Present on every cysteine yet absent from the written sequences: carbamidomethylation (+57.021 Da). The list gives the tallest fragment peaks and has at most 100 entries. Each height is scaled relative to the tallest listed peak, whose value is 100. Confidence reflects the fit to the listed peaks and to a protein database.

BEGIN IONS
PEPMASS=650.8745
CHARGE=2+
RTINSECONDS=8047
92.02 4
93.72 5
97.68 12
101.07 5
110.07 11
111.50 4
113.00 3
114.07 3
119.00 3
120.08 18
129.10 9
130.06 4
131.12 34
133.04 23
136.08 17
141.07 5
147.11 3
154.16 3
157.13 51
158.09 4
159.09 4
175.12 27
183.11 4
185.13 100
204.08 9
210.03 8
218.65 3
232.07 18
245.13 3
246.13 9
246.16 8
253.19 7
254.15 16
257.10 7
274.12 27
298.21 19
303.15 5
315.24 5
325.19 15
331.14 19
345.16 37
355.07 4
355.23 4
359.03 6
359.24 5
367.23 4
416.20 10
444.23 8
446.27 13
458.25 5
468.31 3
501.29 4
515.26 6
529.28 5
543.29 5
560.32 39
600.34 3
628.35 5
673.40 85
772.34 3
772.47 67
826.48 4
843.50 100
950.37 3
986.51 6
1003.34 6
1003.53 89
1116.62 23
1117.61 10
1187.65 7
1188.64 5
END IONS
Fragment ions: 175.12: y1, 246.16: y2, 359.24: y3, 446.27: y4, 560.32: y5, 673.40: y6, 772.47: y7, 843.50: y8, 1003.53: y9, 1116.62: y10, 1187.65: y11, 185.13: b2, 298.21: b3, 458.25: b4, 529.28: b5, 628.35: b6, 158.09: y1-NH3, 543.29: y5-NH3, 826.48: y8-NH3, 986.51: y9-NH3, 157.13: a2, 501.29: a5, 204.08: int(CA-CO), 232.07: int(CA), 246.13: int(LC-CO), 274.12: int(LC), 331.14: int(CAV), 345.16: int(ALC), 416.20: int(ALCA), 444.23: int(LCAV), 133.04: imm C(cam)
Hits: {"LALCAVLNSLAR": 0.99}
Mods: only the fixed ones; Mass error: +0.9 ppm; Backbone bonds with an ion: 11 of 11; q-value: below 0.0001; Measured neutral mass: 1299.734 Da; Residues the ladder does not order: none

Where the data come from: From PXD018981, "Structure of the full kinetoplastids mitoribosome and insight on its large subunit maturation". Organisms in this study: Leishmania tarentolae and Trypanosoma cruzi cruzi. Cryo-EM study of mitoribosomes purified from the kinetoplastid parasites Leishmania tarentolae and Trypanosoma cruzi. Proteomics of the purified mitoribosome samples identifies their protein composition. The two species are analysed separately, without a treatment comparison. Peptides were produced with trypsin as the protease. MS2 spectra: HCD, acquired on Q Exactive.